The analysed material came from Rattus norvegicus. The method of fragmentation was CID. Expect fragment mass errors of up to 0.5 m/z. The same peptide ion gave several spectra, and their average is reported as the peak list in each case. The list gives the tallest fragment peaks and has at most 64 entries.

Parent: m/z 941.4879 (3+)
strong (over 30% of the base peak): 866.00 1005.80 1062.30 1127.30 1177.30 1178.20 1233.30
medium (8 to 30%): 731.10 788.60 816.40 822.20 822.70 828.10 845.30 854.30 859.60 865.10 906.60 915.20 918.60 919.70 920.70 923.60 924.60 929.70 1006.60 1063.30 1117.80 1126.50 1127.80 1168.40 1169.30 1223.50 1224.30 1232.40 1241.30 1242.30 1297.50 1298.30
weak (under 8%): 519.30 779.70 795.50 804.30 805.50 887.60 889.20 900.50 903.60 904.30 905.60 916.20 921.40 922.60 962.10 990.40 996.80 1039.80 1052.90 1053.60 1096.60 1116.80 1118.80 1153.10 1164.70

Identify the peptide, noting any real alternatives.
{"DLLQTELSSFLDVQKDADAVDKIMK": "99%"}

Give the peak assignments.
y4+ at 519.30, y13++ at 731.10, y14++ at 788.60, y7+ at 804.30, y22+++ at 828.10, y15++ at 845.30, b15++ at 859.60, b8+ at 900.50, y16++ at 918.60, y8+ at 919.70, y8+ M+1 at 920.70, y17++ at 962.10, y9+ at 990.40, y18++ at 1005.80, y19++ at 1062.30, y20++ at 1126.50, y21++ at 1177.30, y22++ at 1241.30, y23++ at 1297.50

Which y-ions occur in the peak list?
y4, y7, y8, y9, y13, y14, y15, y16, y17, y18, y19, y20, y21, y22 and y23.